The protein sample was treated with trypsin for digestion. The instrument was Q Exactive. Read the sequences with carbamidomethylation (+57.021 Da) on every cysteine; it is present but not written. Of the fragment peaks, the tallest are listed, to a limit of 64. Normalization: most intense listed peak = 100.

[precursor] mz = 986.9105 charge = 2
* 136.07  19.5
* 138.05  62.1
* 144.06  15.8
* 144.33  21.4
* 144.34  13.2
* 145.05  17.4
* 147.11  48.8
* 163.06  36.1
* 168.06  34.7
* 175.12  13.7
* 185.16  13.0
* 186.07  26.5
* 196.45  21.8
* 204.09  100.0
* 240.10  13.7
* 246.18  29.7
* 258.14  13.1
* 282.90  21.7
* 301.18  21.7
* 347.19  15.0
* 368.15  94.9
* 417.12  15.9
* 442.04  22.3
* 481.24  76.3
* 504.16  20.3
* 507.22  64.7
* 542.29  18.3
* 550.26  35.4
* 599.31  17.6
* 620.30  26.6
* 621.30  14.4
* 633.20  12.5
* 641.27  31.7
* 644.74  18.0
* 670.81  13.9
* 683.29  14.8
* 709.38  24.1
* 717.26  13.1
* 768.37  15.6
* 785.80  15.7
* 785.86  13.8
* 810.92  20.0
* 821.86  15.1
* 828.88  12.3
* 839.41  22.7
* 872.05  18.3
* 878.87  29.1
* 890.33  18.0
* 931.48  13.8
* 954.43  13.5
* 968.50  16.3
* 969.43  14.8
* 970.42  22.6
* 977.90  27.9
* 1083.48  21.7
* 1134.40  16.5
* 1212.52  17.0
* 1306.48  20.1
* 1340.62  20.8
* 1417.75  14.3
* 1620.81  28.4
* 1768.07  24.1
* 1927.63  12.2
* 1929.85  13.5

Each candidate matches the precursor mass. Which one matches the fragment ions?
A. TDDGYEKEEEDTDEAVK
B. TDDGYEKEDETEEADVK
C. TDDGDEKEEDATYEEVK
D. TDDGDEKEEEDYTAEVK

Pick C, TDDGDEKEEDATYEEVK. Matches (b and y ions) = 3 for A, 3 for B, 15 for C and 11 for D.

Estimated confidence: firm
Fragment matches:
  136.07 Imm-Y
  147.11 y1
  246.18 y2
  417.12 int. DGDE
  504.16 b5
  633.20 b6
  644.74 b12-H2O 2+
  670.81 y11 2+
  768.37 y6
  839.41 y7
  878.87 y15 2+
  890.33 b8
  954.43 y8
  977.90 prec-H2O 2+
  1083.48 y9
  1134.40 b10
  1212.52 y10
  1306.48 b12
  1340.62 y11